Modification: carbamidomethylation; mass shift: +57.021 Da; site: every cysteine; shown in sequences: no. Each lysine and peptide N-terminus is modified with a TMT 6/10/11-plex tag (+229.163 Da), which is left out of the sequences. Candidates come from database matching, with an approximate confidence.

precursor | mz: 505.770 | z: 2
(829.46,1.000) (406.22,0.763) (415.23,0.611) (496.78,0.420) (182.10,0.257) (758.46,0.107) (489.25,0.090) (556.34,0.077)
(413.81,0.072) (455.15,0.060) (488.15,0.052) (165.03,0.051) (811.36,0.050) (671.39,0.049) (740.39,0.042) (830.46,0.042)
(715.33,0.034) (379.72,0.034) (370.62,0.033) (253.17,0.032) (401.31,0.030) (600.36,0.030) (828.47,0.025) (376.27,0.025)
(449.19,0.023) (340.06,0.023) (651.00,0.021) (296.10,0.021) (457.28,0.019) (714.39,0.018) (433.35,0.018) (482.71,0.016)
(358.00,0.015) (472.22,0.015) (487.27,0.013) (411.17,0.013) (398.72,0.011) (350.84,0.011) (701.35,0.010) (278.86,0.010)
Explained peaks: 182.10 y1 | 253.17 y2 | 340.06 y3 | 455.15 y4 | 457.28 b2 | 556.34 b3 | 671.39 b4 | 758.46 b5 | 829.46 b6 | 165.03 y1-NH3 | 740.39 b5-H2O | 811.36 b6-H2O | 496.78 p-H2O 2+ | 830.46 b6 M+1
Rank 1: QVVDSAY
ID confidence: firm, 99%
Molecular formula: C42[13C]4H72N9[15N]O15
Calculated monoisotopic mass: 1009.5283 Da
Intensity explained: 53%
Bonds covered: 5 of 6
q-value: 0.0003
Precursor neutral mass: 1009.525 Da
Termini: one end was not made by the enzyme

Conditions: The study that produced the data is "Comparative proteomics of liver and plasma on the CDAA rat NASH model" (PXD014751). Species: Rattus norvegicus. The sample: strain: Han Wistar (RjHan:WI); time: 12 weeks on diet; diet: CDAA and CSAA animals mixed in one TMT plex. The sample was digested using trypsin. Instrument: Orbitrap Fusion Lumos (fragmentation by CID). MS2 resolution: low (0.5 m/z tolerance).